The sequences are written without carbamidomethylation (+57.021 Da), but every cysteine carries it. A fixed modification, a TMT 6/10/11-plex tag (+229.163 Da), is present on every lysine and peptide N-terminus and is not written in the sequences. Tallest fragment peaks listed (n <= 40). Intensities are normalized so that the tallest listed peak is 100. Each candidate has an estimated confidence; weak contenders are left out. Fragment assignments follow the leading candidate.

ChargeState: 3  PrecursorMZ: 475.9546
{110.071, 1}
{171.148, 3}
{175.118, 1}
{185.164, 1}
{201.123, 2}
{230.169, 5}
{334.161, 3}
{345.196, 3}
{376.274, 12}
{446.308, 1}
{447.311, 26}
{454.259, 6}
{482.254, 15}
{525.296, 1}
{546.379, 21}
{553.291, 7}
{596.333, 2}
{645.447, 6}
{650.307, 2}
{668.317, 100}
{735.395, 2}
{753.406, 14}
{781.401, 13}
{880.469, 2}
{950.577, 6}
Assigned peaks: 376.274 -> y(1) +K | 447.311 -> y(2) +A | 546.379 -> y(3) +V | 645.447 -> y(4) +V | 345.196 -> b(1) +D | 482.254 -> b(2) +H | 553.291 -> b(3) +A | 668.317 -> b(4) +D | 781.401 -> b(5) +I | 880.469 -> b(6) +V | 650.307 -> b(4)-H2O | 454.259 -> a(2) | 525.296 -> a(3) | 753.406 -> a(5) | 110.071 -> immonium H | 230.169 -> cleaved tag
Peptide call: DHADIVVAK (prob. 99%)
Modifications: only the fixed ones | Calculated mass: 1424.8393 Da | Error: +1.9 ppm | Bond coverage: 8 of 8 | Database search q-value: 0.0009 | Protein's organism: Nematostella vectensis | Measured neutral mass: 1424.842 Da | Residues whose order the peaks leave open: none

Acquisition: Organism(s): Nematostella vectensis. The sample: material: decellularized mesoglea (extracellular matrix). The protease here was trypsin. Measurements were performed with Q Exactive as the instrument.